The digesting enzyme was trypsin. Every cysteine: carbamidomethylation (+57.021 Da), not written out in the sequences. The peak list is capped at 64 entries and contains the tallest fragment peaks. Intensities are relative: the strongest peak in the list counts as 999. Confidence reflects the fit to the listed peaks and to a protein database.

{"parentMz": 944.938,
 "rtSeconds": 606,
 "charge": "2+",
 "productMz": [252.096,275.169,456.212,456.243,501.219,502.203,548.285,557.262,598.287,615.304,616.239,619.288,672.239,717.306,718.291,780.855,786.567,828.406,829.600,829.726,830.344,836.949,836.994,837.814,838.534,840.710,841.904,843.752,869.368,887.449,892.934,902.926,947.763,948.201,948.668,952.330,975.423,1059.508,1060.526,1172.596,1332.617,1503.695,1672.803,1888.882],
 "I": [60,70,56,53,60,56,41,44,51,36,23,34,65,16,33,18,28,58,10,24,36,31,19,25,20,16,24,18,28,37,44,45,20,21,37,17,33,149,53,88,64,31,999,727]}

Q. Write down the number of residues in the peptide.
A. Residue count: 17.

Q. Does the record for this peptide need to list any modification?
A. Yes, record deamidation on N9.

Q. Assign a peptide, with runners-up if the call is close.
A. SEPAATCIN(+0.98)GPEICLQK [probable, 95%]

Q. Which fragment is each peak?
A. 275.169 is y2; 548.285 is y4; 887.449 is y7; 1059.508 is y9; 1172.596 is y10; 1332.617 is y11; 1672.803 is y15; 456.212 is b5; 557.262 is b6; 828.406 is y15-NH3^2; 1888.882 is precursor

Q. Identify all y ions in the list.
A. y2, y4, y7, y9, y10, y11 and y15.

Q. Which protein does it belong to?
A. Cilia- and flagella-associated protein 251 (Cfap251, E9Q743), residues 1254 to 1270.